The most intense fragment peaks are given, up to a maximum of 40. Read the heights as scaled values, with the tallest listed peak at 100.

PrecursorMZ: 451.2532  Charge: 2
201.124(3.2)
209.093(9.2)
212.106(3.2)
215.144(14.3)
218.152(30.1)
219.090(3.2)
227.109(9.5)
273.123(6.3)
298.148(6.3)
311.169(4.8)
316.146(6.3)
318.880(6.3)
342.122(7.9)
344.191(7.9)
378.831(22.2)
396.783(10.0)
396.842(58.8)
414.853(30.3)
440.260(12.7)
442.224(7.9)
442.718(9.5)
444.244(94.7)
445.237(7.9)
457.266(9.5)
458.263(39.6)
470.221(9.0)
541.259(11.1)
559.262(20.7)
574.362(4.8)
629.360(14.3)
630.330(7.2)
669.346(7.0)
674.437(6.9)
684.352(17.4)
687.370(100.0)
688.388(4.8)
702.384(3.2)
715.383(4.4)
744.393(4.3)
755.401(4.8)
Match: TIKDPEAK [0.99]
Formula: C39H68N10O14 | Neutral mass: 900.492 Da | Order not fixed by the main ion series: T1-I2, P5-E6
Marked peaks:
201.124(3.2) y2-NH3
209.093(9.2) ?
212.106(3.2) ?
215.144(14.3) ?
218.152(30.1) y2
219.090(3.2) ?
227.109(9.5) ?
273.123(6.3) ?
298.148(6.3) ?
311.169(4.8) ?
316.146(6.3) ?
318.880(6.3) ?
342.122(7.9) ?
344.191(7.9) y6²⁺
378.831(22.2) ?
396.783(10.0) ?
396.842(58.8) ?
414.853(30.3) ?
440.260(12.7) ?
442.224(7.9) ?
442.718(9.5) ?
444.244(94.7) y4
445.237(7.9) ?
457.266(9.5) ?
458.263(39.6) b4
470.221(9.0) ?
541.259(11.1) y5-H2O
559.262(20.7) y5
574.362(4.8) ?
629.360(14.3) ?
630.330(7.2) ?
669.346(7.0) y6-H2O
674.437(6.9) ?
684.352(17.4) b6
687.370(100.0) y6
688.388(4.8) ?
702.384(3.2) ?
715.383(4.4) ?
744.393(4.3) ?
755.401(4.8) b7

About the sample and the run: Sample: Oncorhynchus mykiss. Conditions of this sample: material: posterior intestinal mucosa; treatment: Yersinia ruckeri biotype 1 (CSF007-82) bath exposure; time: 3 days post exposure; extract: FASP tryptic digest. For digestion, trypsin was used. Instrument = TripleTOF 5600.